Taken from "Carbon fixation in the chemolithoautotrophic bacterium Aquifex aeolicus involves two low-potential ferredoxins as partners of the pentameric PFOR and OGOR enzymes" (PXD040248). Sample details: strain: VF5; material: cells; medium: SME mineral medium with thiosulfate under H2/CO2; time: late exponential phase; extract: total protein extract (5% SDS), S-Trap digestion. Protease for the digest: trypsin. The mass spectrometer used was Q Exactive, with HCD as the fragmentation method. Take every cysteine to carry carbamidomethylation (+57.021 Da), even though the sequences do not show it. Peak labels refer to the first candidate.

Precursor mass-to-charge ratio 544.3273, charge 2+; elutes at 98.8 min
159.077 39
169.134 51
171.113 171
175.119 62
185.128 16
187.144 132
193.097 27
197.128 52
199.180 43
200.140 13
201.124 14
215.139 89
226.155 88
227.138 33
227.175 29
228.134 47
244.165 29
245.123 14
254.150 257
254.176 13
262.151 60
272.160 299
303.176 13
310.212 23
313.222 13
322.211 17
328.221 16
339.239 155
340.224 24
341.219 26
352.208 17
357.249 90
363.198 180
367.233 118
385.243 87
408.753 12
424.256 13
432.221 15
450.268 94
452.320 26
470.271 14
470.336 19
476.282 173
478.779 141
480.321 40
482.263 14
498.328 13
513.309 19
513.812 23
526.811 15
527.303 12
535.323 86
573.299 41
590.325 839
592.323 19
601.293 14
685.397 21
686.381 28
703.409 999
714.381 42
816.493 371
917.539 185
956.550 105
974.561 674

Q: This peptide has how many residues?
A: Its length is 10 residues.

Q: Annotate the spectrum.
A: 159.077 is GT internal; 171.113 is b2; 175.119 is y1; 187.144 is TL-28 internal; 197.128 is TL-18 internal; 199.180 is LL-28 internal; 200.140 is LN-28 internal; 215.139 is TL internal; 227.175 is LL internal; 228.134 is LN internal; 244.165 is a3; 245.123 is y2-17; 254.150 is b3-18; 262.151 is y2; 272.160 is b3; 310.212 is TLL-18 internal; 328.221 is TLL internal; 341.219 is LLN internal; 352.208 is y6(2+); 357.249 is a4; 363.198 is y3; 367.233 is b4-18; 385.243 is b4; 408.753 is y7(2+); 450.268 is y8-18(2+); 470.336 is a5; 476.282 is y4; 478.779 is y9-18(2+); 480.321 is b5-18; 498.328 is b5; 535.323 is parent-18(2+); 573.299 is y5-17; 590.325 is y5; 685.397 is y6-18; 686.381 is y6-17; 703.409 is y6; 816.493 is y7; 917.539 is y8; 956.550 is y9-18; 974.561 is y9

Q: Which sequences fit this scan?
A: IGTLLNLTSR (99%)